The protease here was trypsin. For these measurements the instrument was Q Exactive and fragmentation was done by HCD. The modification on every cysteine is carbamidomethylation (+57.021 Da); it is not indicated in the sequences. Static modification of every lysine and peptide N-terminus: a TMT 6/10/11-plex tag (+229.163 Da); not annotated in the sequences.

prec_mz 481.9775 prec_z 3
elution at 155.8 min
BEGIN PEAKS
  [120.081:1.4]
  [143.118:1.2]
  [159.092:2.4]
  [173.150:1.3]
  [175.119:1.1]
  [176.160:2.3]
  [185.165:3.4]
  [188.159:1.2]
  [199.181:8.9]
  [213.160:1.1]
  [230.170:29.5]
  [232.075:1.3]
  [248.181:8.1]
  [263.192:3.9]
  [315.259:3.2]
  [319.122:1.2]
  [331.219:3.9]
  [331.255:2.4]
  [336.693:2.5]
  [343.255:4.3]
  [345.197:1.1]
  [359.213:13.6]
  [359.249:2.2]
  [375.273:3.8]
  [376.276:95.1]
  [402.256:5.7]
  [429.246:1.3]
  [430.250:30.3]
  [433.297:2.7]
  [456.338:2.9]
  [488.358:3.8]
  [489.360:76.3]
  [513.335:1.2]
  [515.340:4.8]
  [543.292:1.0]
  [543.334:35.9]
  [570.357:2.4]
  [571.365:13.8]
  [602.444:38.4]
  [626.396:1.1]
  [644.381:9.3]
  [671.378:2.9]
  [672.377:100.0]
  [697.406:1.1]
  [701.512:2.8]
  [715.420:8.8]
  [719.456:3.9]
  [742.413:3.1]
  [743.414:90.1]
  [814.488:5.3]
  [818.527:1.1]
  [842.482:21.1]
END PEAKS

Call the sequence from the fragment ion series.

Precursor record: m/z 481.9775 | charge 3+ | neutral mass 1442.911 Da.

y ladder, starting at 19.018 for water plus a proton, read from the C-terminus:
y1 376.276: +357.258 = K(+229.16)
y2 489.360: +113.084 = L/I
y3 602.444: +113.084 = L/I
y4 701.512: +99.068 = V
Mass difference, last y ion to MH+: 742.41 = an unassigned stretch

b-ion ladder, read starting at the N-terminus, from a single proton (1.007):
b1 359.213: +358.206 = E with the terminal +229.16
b2 430.250: +71.037 = A
b3 543.334: +113.084 = L/I
b4 672.377: +129.043 = E
b5 743.414: +71.037 = A
b6 842.482: +99.068 = V
Gap from the last b ion to MH+ - H2O: 583.43 = an unassigned stretch

EALEAVLIK is the matched peptide, and its calculated mass is 1442.911 Da. These steps cannot tell L from I.

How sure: 99%
Labelled peaks: {"376.276": "y1", "489.360": "y2", "602.444": "y3", "701.512": "y4", "359.213": "b1", "430.250": "b2", "543.334": "b3", "672.377": "b4", "743.414": "b5", "842.482": "b6", "359.249": "y1-NH3", "331.219": "a1", "402.256": "a2", "515.340": "a3", "644.381": "a4", "715.420": "a5", "814.488": "a6", "185.165": "VL-CO internal", "213.160": "VL internal", "230.170": "tag ion"}